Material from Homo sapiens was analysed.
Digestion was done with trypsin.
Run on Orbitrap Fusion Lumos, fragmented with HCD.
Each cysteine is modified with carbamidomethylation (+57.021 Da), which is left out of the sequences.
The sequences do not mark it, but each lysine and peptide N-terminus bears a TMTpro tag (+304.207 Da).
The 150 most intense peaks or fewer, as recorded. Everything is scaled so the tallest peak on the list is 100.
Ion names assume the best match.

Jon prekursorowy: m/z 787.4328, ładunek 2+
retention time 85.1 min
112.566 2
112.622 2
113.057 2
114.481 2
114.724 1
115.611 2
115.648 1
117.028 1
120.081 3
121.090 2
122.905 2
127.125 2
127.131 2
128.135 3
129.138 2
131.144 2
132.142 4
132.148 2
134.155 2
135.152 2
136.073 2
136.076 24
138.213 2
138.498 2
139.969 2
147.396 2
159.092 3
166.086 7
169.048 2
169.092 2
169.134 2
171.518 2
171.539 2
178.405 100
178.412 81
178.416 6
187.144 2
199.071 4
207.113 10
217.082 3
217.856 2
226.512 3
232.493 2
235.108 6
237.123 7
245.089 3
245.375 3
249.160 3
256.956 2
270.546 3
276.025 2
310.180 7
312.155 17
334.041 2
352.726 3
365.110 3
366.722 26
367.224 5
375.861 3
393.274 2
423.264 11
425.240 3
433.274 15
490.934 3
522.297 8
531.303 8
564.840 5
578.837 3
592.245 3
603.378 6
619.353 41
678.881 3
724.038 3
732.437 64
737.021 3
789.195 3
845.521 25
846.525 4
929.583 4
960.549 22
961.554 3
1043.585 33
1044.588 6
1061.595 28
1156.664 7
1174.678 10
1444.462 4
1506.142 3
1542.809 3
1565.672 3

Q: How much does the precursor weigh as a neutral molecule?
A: 1572.851 Da, i.e. (m/z − 1.00728) × 2.

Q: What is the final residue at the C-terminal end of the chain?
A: F (phenylalanine).

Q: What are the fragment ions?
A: y1+ = 166.086 | y2+ = 237.123 | b1+ = 433.274 | b2+ = 619.353 | b3+ = 732.437 | b4+ = 845.521 | b5+ = 960.549 | b6+ = 1061.595 | b7+ = 1174.678 | b6-H2O+ = 1043.585 | b7-H2O+ = 1156.664 | int. DT-H2O = 199.071 | int. YA-CO = 207.113 | int. DT = 217.082 | int. YA = 235.108 | immonium F = 120.081 | immonium Y = 136.076 | immonium W = 159.092 | tag reporter = 127.125 | tag reporter = 127.131 | tag reporter = 128.135 | tag reporter = 129.138 | tag reporter = 131.144 | tag reporter = 132.142 | tag reporter = 132.148 | tag reporter = 134.155 | tag reporter = 135.152 | b4+ isotope = 846.525 | b5+ isotope = 961.554 | b6-H2O+ isotope = 1044.588

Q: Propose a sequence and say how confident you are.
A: QWLIDTLYAF, 0.99

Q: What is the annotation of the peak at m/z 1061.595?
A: m/z 1061.595 is assigned as b6+, that is, the first 6 residues (QWLIDT), charge 1+.

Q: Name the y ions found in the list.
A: y1 and y2.

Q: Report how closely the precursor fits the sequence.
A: The calculated value is m/z 787.4329, and the resulting error is -0.1 ppm.